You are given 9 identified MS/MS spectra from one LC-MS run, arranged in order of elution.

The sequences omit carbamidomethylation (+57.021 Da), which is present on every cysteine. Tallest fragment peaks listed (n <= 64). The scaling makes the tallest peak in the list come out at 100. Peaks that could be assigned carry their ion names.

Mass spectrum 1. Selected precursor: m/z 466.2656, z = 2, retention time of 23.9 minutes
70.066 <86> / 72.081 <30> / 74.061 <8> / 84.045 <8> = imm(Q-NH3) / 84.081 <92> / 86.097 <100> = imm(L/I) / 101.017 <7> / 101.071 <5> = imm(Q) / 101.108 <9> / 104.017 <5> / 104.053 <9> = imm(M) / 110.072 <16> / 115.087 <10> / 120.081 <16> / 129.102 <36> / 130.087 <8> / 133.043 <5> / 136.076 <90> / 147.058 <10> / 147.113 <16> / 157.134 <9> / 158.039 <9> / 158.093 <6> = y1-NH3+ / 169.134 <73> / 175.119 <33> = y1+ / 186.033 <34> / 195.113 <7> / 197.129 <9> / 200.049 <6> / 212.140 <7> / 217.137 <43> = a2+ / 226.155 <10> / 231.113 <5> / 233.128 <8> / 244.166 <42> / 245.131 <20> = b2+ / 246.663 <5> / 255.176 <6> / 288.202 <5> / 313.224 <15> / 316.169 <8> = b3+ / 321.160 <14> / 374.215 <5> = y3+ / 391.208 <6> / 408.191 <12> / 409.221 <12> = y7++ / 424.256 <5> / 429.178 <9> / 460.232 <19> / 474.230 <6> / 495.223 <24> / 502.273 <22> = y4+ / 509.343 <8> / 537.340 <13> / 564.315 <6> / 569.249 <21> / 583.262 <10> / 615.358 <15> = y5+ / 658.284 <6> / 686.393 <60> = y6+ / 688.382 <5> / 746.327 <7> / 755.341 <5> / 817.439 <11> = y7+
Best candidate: LMAIQQAR selected as M+1
Conf.: 99%
Chemical formula: C39H71N13O11S

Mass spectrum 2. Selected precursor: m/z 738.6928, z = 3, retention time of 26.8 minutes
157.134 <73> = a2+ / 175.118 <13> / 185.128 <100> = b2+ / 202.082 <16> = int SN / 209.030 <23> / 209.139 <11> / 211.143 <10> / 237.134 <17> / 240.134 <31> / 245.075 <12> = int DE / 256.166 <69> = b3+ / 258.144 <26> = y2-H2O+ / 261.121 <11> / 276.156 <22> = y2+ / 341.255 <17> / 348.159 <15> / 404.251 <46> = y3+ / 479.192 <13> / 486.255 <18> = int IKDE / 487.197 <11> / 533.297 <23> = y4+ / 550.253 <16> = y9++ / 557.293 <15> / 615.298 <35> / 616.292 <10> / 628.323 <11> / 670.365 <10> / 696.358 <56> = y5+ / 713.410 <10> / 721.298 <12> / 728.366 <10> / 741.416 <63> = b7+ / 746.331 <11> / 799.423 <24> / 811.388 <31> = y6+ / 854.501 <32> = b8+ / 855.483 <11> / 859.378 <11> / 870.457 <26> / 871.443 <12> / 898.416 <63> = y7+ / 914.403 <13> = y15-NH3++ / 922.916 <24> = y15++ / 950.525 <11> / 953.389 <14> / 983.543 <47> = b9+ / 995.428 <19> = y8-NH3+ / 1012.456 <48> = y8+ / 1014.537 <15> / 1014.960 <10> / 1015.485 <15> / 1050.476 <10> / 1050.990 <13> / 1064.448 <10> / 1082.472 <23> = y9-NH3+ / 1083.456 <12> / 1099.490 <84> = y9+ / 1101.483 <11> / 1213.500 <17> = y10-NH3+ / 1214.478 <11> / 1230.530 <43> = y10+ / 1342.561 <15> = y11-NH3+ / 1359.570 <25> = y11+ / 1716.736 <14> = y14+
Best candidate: IAAIKDEIEMSNSDYEKEK selected as M+1
Conf.: 99%
Chemical formula: C94H153N23O36S

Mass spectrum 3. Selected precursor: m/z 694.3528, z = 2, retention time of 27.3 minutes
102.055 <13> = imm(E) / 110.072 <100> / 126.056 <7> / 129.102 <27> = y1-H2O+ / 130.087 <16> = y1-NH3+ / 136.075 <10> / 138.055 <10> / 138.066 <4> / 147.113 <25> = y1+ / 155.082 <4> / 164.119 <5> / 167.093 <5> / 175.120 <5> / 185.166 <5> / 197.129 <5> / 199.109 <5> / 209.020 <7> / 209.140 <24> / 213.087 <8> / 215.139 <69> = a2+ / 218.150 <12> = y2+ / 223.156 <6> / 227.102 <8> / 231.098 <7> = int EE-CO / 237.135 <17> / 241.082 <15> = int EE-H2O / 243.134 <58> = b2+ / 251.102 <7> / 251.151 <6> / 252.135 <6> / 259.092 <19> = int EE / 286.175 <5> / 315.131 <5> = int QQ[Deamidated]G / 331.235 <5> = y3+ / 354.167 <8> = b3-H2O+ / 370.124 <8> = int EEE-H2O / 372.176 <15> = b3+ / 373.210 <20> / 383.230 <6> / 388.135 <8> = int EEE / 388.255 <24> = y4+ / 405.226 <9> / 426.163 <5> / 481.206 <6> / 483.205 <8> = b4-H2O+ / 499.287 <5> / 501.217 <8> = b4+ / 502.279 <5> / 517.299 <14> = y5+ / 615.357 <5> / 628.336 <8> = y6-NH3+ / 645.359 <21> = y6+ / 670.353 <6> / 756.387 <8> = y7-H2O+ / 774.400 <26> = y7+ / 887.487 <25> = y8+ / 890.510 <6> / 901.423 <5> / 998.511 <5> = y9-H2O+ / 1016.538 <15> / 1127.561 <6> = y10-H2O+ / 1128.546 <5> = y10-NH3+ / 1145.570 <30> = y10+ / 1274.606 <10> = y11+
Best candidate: IEEELEQQ[Deamidated]GLAK
Conf.: 98%
Chemical formula: C59H98N14O24

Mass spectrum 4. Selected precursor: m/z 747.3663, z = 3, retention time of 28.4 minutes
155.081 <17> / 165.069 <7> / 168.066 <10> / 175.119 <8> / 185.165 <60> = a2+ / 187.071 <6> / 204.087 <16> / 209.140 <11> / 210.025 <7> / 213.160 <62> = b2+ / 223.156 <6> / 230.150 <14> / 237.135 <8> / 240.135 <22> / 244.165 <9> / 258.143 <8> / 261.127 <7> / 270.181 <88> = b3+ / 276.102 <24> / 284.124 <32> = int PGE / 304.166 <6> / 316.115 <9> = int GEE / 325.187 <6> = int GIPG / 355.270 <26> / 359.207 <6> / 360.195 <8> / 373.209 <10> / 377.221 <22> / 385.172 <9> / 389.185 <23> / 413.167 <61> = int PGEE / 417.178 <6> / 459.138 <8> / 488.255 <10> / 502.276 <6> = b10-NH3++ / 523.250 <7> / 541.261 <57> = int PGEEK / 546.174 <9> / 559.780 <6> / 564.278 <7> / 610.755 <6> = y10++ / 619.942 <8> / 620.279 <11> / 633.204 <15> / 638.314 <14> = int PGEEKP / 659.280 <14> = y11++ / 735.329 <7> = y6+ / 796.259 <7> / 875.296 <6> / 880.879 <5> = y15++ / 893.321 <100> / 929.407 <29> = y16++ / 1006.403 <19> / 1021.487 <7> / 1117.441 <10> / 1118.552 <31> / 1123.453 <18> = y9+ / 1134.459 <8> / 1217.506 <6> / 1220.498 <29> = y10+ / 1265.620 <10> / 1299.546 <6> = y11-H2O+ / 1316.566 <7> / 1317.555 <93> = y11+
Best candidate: VLGIPGEEKPPPMCGHCSFK
Conf.: 90%
Chemical formula: C98H154N26O28S3 | Specificity: one end was not made by the enzyme

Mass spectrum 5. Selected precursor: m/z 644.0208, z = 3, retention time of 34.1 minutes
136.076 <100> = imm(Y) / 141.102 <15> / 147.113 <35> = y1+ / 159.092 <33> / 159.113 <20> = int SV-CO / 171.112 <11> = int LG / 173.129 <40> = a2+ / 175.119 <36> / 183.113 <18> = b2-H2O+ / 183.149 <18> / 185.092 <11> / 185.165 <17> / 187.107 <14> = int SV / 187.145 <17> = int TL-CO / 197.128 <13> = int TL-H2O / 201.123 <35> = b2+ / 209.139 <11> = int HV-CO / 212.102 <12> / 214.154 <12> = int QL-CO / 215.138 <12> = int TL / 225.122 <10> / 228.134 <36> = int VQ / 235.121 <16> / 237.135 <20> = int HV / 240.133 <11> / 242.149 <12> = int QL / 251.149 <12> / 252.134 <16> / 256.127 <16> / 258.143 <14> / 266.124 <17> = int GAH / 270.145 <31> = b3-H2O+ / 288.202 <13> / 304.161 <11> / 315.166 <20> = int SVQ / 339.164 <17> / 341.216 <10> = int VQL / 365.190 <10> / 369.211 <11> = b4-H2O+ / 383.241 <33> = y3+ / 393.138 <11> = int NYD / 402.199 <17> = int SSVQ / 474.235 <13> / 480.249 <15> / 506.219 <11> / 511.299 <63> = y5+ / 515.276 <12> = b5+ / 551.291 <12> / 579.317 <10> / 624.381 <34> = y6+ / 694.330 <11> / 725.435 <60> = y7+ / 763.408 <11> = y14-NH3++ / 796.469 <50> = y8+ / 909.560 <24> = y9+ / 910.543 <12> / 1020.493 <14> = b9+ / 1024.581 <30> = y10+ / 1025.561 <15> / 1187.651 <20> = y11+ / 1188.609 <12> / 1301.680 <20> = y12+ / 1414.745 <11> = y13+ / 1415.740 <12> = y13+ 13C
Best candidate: ISSVQLNYDLATLGAHVK selected as M+1
Conf.: 99%
Chemical formula: C86H141N23O27

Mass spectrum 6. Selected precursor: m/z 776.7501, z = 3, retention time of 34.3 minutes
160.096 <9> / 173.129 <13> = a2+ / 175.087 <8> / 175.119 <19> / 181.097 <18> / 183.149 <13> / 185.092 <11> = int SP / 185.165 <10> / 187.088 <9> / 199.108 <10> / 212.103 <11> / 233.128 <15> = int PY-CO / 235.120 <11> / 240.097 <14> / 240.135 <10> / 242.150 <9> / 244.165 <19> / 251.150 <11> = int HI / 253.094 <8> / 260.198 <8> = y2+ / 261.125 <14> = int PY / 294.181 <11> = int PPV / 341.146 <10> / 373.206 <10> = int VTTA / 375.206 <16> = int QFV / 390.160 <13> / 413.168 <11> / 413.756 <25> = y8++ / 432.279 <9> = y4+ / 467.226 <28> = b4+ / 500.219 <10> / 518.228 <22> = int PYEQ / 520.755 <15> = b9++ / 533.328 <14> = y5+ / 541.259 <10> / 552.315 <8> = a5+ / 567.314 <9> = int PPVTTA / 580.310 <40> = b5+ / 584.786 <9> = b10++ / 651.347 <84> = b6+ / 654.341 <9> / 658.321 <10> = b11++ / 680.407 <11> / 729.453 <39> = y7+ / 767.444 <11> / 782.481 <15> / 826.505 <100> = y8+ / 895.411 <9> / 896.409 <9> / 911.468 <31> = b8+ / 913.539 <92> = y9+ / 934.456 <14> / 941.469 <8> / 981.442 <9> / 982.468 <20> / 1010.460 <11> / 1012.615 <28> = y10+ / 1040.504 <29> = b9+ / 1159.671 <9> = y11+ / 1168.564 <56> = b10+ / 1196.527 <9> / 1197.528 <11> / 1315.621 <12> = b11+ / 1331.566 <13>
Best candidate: SIEHIAPYEQFVSPPVTTALK selected as M+1
Conf.: 99%
Chemical formula: C108H167N25O32

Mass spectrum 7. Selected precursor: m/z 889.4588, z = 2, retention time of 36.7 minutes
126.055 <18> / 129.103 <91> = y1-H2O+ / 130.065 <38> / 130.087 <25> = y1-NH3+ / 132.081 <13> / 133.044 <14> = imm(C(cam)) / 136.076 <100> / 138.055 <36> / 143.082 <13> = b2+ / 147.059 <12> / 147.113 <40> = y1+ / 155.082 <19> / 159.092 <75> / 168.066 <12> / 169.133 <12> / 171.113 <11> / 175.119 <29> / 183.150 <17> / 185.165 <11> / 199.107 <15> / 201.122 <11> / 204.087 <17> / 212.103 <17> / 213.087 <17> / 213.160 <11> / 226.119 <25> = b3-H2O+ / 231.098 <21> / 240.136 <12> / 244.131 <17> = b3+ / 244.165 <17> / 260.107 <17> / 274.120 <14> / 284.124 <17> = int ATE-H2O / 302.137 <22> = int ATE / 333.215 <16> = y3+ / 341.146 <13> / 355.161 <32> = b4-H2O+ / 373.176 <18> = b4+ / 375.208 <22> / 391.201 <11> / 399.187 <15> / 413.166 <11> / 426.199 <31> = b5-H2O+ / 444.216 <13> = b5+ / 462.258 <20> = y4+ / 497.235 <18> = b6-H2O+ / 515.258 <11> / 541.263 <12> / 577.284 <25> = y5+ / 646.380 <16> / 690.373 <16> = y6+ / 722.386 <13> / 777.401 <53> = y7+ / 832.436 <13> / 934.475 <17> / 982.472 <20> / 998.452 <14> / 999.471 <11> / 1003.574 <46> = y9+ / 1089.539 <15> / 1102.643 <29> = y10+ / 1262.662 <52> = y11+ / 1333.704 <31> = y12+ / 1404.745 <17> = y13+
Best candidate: AATEAACVILSIDESVK selected as M+1
Conf.: 99%
Chemical formula: C75H129N19O28S

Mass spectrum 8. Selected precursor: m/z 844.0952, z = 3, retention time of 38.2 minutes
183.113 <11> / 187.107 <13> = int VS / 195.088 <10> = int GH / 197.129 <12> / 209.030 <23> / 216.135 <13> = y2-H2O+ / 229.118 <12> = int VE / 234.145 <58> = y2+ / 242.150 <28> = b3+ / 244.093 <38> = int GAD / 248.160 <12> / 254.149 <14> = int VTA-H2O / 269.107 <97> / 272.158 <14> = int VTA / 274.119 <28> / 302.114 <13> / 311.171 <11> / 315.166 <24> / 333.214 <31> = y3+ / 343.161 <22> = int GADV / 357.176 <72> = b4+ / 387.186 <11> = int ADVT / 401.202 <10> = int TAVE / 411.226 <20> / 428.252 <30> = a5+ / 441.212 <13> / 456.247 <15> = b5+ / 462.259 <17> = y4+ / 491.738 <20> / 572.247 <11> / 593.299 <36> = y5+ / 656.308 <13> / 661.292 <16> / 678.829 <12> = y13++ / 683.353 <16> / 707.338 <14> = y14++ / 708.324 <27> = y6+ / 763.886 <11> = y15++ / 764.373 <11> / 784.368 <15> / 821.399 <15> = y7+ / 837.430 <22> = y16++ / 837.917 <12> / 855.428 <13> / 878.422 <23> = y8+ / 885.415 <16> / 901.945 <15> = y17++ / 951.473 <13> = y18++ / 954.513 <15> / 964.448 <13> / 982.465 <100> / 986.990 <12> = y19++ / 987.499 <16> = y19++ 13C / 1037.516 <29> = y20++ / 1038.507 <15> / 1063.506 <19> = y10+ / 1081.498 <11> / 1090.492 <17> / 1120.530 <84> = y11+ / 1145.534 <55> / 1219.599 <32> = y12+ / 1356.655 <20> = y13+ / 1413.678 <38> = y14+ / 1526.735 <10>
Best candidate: LGADVTAVEFLGHVGGQGIDMEVSK selected as M+1
Conf.: 99%
Chemical formula: C110H177N29O37S

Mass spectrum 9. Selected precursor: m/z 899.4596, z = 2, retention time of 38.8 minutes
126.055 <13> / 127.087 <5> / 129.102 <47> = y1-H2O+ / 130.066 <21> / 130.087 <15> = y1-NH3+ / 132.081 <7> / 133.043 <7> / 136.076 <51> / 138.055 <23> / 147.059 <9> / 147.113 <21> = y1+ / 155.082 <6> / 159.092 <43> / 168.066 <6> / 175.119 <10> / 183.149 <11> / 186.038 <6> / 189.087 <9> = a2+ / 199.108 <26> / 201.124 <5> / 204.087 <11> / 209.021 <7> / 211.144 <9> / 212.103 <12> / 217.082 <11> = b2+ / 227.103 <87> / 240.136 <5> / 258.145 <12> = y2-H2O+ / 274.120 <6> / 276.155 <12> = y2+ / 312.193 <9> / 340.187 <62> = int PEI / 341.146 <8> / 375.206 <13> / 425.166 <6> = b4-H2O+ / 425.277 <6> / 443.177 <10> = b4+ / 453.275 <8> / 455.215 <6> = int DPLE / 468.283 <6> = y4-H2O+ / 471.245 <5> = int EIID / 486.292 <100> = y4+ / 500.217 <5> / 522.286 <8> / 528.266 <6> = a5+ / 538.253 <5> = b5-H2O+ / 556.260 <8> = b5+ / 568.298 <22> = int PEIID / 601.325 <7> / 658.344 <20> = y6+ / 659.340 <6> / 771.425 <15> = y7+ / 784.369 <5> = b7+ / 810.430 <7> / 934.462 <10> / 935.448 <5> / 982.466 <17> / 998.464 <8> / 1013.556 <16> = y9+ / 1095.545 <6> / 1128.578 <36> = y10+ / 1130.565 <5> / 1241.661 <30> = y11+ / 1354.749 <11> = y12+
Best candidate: SEPEIIDIELGDPLEK selected as M+1
Conf.: 99%
Chemical formula: C79H129N17O30

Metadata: The sample originates from Trichuris suis. The study characterises N-glycans of the porcine whipworm Trichuris suis and tests their recognition by lectins, C-reactive protein and infected pig sera using a natural glycan microarray. The deposited LC-MS/MS run is a proteomic identification of a selected SDS-PAGE gel band from worm material. The peptides come from proteins digested with trypsin. The mass spectrometer was Q Exactive.